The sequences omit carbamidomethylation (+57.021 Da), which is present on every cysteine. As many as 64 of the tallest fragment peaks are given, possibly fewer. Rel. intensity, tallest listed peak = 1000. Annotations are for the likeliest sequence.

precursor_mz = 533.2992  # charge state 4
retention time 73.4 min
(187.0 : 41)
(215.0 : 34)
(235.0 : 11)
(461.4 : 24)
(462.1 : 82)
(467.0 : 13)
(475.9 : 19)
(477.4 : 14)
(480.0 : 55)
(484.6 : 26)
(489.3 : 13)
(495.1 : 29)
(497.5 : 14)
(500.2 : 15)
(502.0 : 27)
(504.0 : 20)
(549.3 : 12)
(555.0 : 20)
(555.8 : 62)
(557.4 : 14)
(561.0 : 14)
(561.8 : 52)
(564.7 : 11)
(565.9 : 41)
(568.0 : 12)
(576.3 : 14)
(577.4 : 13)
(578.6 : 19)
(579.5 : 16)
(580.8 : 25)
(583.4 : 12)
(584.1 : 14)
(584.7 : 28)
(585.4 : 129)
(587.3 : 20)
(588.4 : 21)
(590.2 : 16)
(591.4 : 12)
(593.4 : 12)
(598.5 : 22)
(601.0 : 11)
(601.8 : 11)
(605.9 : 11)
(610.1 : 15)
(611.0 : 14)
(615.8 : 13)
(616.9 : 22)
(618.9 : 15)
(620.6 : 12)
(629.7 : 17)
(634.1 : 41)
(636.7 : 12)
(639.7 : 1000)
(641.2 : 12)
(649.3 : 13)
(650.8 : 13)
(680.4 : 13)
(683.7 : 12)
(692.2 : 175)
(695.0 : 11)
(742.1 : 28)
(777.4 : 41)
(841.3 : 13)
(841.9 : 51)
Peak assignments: {"y12^2+": 692.2, "y12^3+": 462.1, "y16^3+": 585.4, "y17^3+ +Y": 639.7, "b2 +DV": 215.0, "a2": 187.0}
Call: DVYAEAVPSQKAEIIQKLK (confidence 90%)
Mods: none | Chemical formula: C96H160N24O30 | Intensity explained: 56% | Backbone bonds with an ion: 3 of 18 | Measured neutral mass: 2129.168 Da | Order not fixed by the main ion series: D1-V2, A4-V7, P8-K19

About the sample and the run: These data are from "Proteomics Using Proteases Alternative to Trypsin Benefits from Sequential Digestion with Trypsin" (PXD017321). Sample origin: Schizosaccharomyces pombe OY26. Conditions of this sample: strain: oy26; material: whole cell lysate; extract: in-gel digest with AspN. The enzyme used for digestion was Asp-N. The instrument in this experiment was LTQ Orbitrap Elite; ions were fragmented by CID. Fragment masses are of low resolution, good to about 0.5 m/z.